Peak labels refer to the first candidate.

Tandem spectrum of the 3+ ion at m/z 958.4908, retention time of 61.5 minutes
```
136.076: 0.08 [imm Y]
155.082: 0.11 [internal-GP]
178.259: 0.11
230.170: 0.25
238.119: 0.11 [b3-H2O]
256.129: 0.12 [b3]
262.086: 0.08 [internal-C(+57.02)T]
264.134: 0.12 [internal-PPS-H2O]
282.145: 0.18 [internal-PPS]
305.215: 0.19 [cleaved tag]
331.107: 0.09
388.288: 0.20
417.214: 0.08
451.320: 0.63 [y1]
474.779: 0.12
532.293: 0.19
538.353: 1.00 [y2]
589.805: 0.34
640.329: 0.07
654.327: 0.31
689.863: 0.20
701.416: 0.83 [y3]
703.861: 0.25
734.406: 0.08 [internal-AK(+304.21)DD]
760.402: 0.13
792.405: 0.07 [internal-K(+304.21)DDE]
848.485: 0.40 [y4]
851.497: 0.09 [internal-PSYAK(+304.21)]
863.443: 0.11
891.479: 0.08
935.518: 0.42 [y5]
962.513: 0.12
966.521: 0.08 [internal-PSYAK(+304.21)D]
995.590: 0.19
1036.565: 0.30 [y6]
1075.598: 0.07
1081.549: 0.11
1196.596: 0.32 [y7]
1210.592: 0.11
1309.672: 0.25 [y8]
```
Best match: TGPPSYAK(+304.21)DDEVIC(+57.02)TSFYSK(+304.21)
P(correct): 0.90
Modifications: a TMTpro tag on K8, carbamidomethylation on C14 and a TMTpro tag on K20 | Calculated mass: 2872.4450 Da | Share of listed intensity explained: 64% | Bonds covered: 9 of 19 | Protein's organism: Mus musculus | Residues whose order the peaks leave open: T1-P3, P4-V12

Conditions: This one is from Mus musculus. Conditions of this sample: material: heart. The proteins were cleaved with trypsin. Measured on Orbitrap Fusion Lumos (HCD).